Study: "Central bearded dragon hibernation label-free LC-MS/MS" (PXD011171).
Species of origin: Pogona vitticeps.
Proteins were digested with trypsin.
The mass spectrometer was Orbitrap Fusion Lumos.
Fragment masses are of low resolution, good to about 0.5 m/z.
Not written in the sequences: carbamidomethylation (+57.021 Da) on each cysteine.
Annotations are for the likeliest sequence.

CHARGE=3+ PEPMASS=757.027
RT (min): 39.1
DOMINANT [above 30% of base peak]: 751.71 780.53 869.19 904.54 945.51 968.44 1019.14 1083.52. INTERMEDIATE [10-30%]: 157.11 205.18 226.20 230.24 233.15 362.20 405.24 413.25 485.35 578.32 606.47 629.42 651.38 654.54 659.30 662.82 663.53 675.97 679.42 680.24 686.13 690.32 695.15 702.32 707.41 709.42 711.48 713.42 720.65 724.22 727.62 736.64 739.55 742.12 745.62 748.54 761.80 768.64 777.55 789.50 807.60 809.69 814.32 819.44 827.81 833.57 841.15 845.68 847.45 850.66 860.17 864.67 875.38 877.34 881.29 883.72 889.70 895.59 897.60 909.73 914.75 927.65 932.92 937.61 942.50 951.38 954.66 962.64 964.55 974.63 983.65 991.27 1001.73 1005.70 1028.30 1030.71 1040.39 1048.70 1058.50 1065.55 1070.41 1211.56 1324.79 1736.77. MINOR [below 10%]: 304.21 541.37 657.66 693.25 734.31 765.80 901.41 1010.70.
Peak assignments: 205.18 is a2, 233.15 is b2, 304.21 is b3, 362.20 is y3, 405.24 is b4, 578.32 is y5, 606.47 is y11^2+, 651.38 is b12^2+, 662.82 is y12^2+, 695.15 is b13^2+, 709.42 is y6, 720.65 is y13^2+, 745.62 is b14^2+, 780.53 is y7, 869.19 is y16^2+, 932.92 is y17^2+, 945.51 is b9, 954.66 is b18^2+, 968.44 is y9, 983.65 is y18^2+, 1019.14 is y19^2+, 1058.50 is b10, 1083.52 is y10, 1211.56 is y11, 1324.79 is y12, 1736.77 is y16
Best hit: TMATKPEADIKDSTAMSESQK (confidence 0.99)
Molecular formula: C92H157N25O37S2
Backbone bonds with an ion: 14 of 20
Protein: Protein bassoon isoform X1 (BSN, A0ABM5FKL8)
Residues: 601-621
Measured neutral mass: 2268.059 Da
Residues the ladder does not order: T1-M2, P6-A8, S17-E18, S19-K21